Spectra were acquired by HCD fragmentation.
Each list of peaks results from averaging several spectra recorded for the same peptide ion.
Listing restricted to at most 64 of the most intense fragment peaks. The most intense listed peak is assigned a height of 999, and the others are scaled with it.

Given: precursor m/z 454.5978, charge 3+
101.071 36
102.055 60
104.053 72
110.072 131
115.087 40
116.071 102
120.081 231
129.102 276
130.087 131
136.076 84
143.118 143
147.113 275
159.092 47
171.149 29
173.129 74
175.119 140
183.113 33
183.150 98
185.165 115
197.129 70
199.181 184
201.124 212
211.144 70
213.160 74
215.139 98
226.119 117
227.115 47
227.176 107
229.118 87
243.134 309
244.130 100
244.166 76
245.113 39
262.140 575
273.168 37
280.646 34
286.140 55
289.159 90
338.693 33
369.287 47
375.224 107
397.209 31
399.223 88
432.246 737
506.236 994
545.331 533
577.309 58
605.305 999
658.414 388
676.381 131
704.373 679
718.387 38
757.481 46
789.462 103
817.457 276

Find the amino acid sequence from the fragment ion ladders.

For the precursor at m/z 454.5978 in charge state 3+, the neutral mass is 1360.772 Da.

Beginning at water plus a proton (19.018), read the y ions from the C-terminus:
y1 147.113: +128.095 = K
y2 262.140: +115.027 = D
y3 375.224: +113.084 = L/I
y4 432.246: +57.022 = G
y5 545.331: +113.085 = L/I
y6 658.414: +113.083 = L/I
y7 757.481: +99.067 = V
Gap from the last y ion to MH+: 604.30 = an open gap

b ladder as read from the N-terminus, with a proton (1.007) as the base:
b ion 506.236: +505.229 = an open gap
b ion 605.305: +99.069 = V
b ion 704.373: +99.068 = V
b ion 817.457: +113.084 = L/I

What the steps support is <gap 505.229>VVLLGLDK; they leave the rest open. Leu and Ile weigh the same, so both are written L.

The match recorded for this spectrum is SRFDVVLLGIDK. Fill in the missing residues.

505.229 Da is SRFD, whose residues add up to 505.228.
Its calculated mass is 1360.771 Da, and the precursor gives 1360.772.

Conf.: 99%
Peaks accounted for: y1 at 147.113, y2 at 262.140, y3 at 375.224, y4 at 432.246, y5 at 545.331, y5²⁺ at 273.168, y6 at 658.414, y7 at 757.481, b4 at 506.236, b5 at 605.305, b6 at 704.373, b7 at 817.457, y1-H2O at 129.102, y1-NH3 at 130.087, y2-H2O at 244.130, y2-NH3 at 245.113, b2-NH3 at 227.115, a5 at 577.309, a6 at 676.381, a7 at 789.462, internal VL-CO at 185.165, internal LL-CO at 199.181, internal ID-CO at 201.124, internal VL at 213.160, internal LL at 227.176, internal ID at 229.118, internal GID at 286.140, internal LGID at 399.223, Imm-F at 120.081